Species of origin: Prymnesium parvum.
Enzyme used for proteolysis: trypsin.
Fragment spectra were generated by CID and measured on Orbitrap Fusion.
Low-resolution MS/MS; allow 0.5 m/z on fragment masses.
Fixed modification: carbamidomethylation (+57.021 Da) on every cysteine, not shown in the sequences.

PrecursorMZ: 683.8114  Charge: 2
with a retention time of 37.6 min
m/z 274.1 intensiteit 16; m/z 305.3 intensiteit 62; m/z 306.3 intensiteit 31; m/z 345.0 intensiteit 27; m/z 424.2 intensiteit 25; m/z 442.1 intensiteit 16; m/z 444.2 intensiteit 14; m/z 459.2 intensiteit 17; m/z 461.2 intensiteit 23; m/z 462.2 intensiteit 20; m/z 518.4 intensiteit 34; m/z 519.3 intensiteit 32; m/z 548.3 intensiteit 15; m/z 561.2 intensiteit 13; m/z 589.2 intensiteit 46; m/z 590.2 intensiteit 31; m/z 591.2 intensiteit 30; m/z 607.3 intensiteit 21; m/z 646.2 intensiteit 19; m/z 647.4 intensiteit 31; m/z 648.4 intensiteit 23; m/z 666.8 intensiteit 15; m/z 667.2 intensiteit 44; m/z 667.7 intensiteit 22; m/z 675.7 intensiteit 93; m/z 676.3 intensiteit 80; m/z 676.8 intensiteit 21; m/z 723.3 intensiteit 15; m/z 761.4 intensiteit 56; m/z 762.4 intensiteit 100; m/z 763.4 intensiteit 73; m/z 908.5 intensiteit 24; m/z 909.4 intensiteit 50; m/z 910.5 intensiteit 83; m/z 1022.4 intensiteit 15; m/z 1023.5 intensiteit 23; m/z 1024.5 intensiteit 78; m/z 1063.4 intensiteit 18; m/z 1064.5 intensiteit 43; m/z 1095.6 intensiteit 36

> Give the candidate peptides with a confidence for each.
1. SGEANFDQGGVGTK - 0.99

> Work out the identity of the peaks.
305.3: y3
461.2: y5
518.4: y6
646.2: y7
761.4: y8
908.5: y9
1022.4: y10
274.1: b3
345.0: b4
459.2: b5
444.2: y5-NH3
442.1: b5-NH3
589.2: b6-NH3